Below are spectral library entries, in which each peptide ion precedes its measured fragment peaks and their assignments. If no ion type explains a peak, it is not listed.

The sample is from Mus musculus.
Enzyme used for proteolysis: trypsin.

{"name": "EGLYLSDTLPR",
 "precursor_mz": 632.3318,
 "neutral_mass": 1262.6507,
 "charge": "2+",
 "x": [136.076, 688.362, 801.443, 187.071, 964.501, 300.155, 272.171, 486.302, 249.158, 601.332, 102.055, 282.144, 169.061, 277.153],
 "intensity": [100, 67, 57, 42, 40, 36, 30, 23, 22, 19, 15, 14, 12, 10],
 "ion": ["imm Y", "y6+", "y7+", "b2+", "y8+", "b3+", "y2+", "y4+", "int(LY-CO)", "y5+", "a1+", "b3-H2O+", "b2-H2O+", "int(LY)"]}
Est. probability: 99%